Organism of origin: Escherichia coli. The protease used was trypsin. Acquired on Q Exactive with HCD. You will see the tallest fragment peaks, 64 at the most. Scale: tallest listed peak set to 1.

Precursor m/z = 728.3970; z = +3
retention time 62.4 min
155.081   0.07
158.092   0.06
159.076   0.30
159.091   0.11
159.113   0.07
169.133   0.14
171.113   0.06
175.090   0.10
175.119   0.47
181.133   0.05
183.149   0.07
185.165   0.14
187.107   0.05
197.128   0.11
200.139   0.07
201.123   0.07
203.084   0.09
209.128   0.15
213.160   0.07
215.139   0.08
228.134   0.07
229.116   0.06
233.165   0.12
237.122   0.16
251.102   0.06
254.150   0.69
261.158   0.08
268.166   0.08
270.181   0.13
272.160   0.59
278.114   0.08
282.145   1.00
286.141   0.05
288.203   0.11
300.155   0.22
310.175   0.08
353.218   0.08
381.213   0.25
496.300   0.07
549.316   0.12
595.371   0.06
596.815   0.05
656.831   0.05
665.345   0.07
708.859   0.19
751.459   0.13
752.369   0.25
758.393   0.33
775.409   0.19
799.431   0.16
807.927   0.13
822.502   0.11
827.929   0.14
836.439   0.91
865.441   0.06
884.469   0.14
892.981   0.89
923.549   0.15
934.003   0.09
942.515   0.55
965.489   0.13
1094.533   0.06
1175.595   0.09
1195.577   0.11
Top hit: (cam)-ELVLGVVSHNFRPEFINR
Confidence in the match: unlikely
Other possibilities: E(cam)LVLGVVSHNFRPEFINR (unlikely)
Annotation (best match):
155.081   0.07 = n/a
158.092   0.06 = y_1-NH3
159.076   0.30 = a_1
159.091   0.11 = n/a
159.113   0.07 = VS-CO internal
169.133   0.14 = n/a
171.113   0.06 = LG internal
175.090   0.10 = n/a
175.119   0.47 = y_1
181.133   0.05 = n/a
183.149   0.07 = n/a
185.165   0.14 = LV-CO internal
187.107   0.05 = VS internal
197.128   0.11 = n/a
200.139   0.07 = IN-CO internal
201.123   0.07 = n/a
203.084   0.09 = n/a
209.128   0.15 = n/a
213.160   0.07 = LV internal
215.139   0.08 = n/a
228.134   0.07 = IN internal
229.116   0.06 = n/a
233.165   0.12 = FI-CO internal
237.122   0.16 = n/a
251.102   0.06 = n/a
254.150   0.69 = n/a
261.158   0.08 = FI internal
268.166   0.08 = n/a
270.181   0.13 = VLG internal
272.160   0.59 = a_2
278.114   0.08 = n/a
282.145   1.00 = b_2-H2O
286.141   0.05 = n/a
288.203   0.11 = n/a
300.155   0.22 = b_2
310.175   0.08 = n/a
353.218   0.08 = n/a
381.213   0.25 = b_3-H2O
496.300   0.07 = n/a
549.316   0.12 = y_4
595.371   0.06 = n/a
596.815   0.05 = y_9^2+
656.831   0.05 = y_10-NH3^2+
665.345   0.07 = y_10^2+
708.859   0.19 = y_11^2+
751.459   0.13 = n/a
752.369   0.25 = n/a
758.393   0.33 = y_12^2+
775.409   0.19 = y_6
799.431   0.16 = n/a
807.927   0.13 = y_13^2+
822.502   0.11 = n/a
827.929   0.14 = y_14-NH3^2+
836.439   0.91 = y_14^2+
865.441   0.06 = n/a
884.469   0.14 = y_15-NH3^2+
892.981   0.89 = y_15^2+
923.549   0.15 = n/a
934.003   0.09 = y_16-NH3^2+
942.515   0.55 = y_16^2+
965.489   0.13 = n/a
1094.533   0.06 = n/a
1175.595   0.09 = y_9-NH3
1195.577   0.11 = n/a